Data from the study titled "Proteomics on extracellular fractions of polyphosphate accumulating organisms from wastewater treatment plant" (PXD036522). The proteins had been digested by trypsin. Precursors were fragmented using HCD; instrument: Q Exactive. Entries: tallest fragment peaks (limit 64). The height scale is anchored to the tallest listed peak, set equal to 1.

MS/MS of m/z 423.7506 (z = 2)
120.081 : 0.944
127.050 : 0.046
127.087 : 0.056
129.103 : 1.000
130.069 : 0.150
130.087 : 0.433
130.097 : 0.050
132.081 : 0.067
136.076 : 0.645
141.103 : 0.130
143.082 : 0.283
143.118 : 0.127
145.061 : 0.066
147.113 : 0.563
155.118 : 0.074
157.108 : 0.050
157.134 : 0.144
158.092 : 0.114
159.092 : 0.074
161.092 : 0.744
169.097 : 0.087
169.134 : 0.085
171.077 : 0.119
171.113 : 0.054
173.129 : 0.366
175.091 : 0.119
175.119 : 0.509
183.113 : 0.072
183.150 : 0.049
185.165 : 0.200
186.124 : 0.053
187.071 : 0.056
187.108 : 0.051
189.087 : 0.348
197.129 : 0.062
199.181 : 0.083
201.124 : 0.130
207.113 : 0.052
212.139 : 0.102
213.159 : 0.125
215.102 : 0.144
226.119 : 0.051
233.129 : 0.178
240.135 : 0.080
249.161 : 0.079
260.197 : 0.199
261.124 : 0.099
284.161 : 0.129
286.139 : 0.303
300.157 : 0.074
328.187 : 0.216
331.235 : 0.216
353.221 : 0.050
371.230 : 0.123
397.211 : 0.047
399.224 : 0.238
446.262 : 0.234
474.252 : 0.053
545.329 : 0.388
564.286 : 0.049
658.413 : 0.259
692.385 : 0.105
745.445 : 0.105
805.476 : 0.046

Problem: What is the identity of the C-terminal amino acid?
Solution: The residue is lysine (K).

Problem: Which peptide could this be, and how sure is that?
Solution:
* TSLVDAIK - secure, 99%

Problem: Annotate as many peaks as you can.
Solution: 129.103: y(1)-H2O, 130.087: y(1)-NH3, 147.113: y(1), 161.092: a(2), 171.077: b(2)-H2O, 189.087: b(2), 260.197: y(2), 284.161: b(3)-H2O, 286.139: internal VDA, 300.157: internal DAI, 328.187: internal LVD, 331.235: y(3), 399.224: internal LVDA, 446.262: y(4), 545.329: y(5), 658.413: y(6), 745.445: y(7)

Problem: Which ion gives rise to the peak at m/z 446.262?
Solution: m/z 446.262 represents y(4), namely the last 4 residues (DAIK), charge 1+.

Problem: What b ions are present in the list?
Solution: b2.

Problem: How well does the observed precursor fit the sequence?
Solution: +1.0 ppm, based on a calculated m/z of 423.7502.